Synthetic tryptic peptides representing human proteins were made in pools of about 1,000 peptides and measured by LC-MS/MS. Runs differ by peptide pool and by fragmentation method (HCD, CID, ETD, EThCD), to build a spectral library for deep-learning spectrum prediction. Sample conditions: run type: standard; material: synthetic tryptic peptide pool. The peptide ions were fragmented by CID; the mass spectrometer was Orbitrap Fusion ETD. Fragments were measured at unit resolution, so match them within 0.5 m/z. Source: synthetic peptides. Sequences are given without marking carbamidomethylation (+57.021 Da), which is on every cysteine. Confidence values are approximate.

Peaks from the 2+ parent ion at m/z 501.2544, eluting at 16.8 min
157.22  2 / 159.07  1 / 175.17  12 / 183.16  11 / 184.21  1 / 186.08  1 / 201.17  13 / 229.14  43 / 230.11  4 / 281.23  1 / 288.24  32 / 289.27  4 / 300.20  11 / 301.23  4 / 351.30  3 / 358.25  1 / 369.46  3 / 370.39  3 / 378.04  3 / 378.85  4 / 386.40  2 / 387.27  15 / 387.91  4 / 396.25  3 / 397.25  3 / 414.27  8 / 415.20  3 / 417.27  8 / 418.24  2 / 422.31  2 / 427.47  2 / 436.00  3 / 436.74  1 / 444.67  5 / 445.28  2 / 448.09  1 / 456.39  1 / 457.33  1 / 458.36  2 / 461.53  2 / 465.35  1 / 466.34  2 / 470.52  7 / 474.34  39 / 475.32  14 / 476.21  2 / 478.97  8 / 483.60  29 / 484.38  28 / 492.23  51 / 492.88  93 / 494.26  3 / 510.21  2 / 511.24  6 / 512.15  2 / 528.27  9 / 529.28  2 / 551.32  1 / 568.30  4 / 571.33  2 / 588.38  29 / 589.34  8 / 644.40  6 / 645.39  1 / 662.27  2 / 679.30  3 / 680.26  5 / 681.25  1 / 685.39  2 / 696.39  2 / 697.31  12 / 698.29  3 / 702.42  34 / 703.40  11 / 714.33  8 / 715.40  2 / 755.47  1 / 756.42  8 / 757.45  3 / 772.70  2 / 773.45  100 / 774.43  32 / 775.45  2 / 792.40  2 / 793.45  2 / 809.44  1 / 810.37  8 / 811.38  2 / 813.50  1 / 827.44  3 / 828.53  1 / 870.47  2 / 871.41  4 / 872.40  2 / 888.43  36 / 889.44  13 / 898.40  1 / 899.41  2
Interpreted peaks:
y1: 175.17
y2: 288.24
y3: 417.27
y4: 474.34
y5: 588.38
y6: 702.42
y7: 773.45
y7^2: 387.27
y8: 888.43
b2: 229.14
b3: 300.20
b4: 414.27
b5: 528.27
b7: 714.33
b8: 827.44
y5-17: 571.33
y7-17: 756.42
y8-18: 870.47
y8-17: 871.41
b4-18: 396.25
b5-17: 511.24
b6-17: 568.30
b7-17: 697.31
b8-17: 810.37
a2: 201.17
precursor-18^2: 492.23
b4+i: 415.20
y3+i: 418.24
y4+i: 475.32
b5-17+i: 512.15
b5+i: 529.28
y5+i: 589.34
b7-17+i: 698.29
y6+i: 703.40
b7+i: 715.40
y7-17+i: 757.45
y7+i: 774.43
b8-17+i: 811.38
b8+i: 828.53
y8-17+i: 872.40
y8+i: 889.44
Top candidate: IDANNGEIR
Chance of being right: 99%
Modifications: none
Matched intensity: 67%
Order taken from the database: none